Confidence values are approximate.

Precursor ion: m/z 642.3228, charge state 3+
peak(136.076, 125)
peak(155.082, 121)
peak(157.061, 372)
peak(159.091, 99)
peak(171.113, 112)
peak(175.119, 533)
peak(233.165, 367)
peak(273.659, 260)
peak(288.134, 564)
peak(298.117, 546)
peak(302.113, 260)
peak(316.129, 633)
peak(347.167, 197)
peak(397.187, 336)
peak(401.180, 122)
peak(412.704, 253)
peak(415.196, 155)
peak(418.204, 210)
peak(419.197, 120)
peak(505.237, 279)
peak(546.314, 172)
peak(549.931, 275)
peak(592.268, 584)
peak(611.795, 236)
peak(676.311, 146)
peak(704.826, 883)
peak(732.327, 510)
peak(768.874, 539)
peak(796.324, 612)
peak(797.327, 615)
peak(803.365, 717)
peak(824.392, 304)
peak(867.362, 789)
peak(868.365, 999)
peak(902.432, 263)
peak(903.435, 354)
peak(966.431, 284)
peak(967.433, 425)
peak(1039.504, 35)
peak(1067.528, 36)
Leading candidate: IFQKGESPVDYDGGRTR [90%]
PTMs: none; Molecular formula: C83H129N25O28; Precursor error: +1.4 ppm; Matched intensity: 24%; From protein: Protein disulfide-isomerase A6 (Pdia6, Q922R8); Species: Mus musculus; Order not shown by the fragments: I1-Q3, S7-D10, Y11-D12, G13-T16
Peak labels:
136.076	Imm-Y
175.119	y1
233.165	a2
273.659	y5++
412.704	y7++
546.314	y5
611.795	y11++
676.311	y12++
704.826	y13++
768.874	y14++

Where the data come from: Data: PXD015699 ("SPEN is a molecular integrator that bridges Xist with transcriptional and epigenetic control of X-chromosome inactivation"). The origin of the sample is Mus musculus. Sample details: material: nuclear extract; extract: GFP-trap immunoprecipitate. Digested with trypsin. Acquisition details: instrument Q Exactive HF-X, fragmentation HCD.